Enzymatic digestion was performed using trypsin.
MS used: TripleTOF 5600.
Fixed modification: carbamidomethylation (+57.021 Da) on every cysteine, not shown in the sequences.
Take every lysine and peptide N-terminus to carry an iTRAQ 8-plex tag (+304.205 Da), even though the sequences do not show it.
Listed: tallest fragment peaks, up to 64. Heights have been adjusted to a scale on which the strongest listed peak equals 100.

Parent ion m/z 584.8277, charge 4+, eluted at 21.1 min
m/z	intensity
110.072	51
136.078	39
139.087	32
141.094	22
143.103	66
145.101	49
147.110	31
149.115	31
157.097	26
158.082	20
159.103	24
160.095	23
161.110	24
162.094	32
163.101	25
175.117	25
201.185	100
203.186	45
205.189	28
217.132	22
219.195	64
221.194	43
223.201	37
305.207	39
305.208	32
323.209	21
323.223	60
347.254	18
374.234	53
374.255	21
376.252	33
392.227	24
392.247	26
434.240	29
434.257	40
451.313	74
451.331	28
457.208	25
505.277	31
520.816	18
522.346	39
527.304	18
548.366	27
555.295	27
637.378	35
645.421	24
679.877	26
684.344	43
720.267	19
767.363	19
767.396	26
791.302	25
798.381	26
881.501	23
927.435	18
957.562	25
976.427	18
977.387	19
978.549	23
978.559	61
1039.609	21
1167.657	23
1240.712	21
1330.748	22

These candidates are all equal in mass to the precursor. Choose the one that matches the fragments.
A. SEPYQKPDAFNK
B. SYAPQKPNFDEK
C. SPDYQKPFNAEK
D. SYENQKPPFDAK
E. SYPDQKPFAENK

Candidate D: SYENQKPPFDAK. Matches (b and y ions) = 2 for A, 2 for B, 4 for C, 9 for D and 4 for E.

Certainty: firm, 99%
What each peak is:
m/z 451.31: y(1)+
m/z 522.35: y(2)+
m/z 637.38: y(3)+
m/z 881.50: y(5)+
m/z 978.56: y(6)+
m/z 392.25: b(1)+
m/z 555.30: b(2)+
m/z 684.34: b(3)+
m/z 798.38: b(4)+
m/z 679.88: b(6)++
m/z 527.30: a(2)+
m/z 136.08: Y immonium
m/z 305.21: whole tag